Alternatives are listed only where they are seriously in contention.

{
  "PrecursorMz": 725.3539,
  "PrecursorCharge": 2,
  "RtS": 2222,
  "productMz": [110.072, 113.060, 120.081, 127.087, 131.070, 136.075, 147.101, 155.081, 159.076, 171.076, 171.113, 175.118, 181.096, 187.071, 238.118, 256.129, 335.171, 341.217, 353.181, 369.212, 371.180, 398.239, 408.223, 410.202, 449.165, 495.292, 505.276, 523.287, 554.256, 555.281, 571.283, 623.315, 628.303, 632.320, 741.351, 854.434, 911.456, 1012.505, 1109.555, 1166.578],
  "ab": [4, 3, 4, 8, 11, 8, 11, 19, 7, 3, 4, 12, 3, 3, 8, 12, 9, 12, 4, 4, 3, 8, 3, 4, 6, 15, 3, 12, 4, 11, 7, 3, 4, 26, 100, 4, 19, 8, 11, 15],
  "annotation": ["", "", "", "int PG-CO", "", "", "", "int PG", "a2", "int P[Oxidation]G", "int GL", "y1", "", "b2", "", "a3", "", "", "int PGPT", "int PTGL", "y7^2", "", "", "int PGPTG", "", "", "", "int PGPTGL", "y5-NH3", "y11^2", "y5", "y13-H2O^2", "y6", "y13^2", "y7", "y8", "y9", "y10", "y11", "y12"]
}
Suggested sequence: GEPGPTGLP[Oxidation]GPP[Oxidation]GER (70%)

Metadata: This one is from Homo sapiens. Conditions of this sample: material: normal palmar fascia explant tissue; clinical group: normal (carpal tunnel surgery control). Cleavage enzyme: trypsin. The peptides were measured on Q Exactive.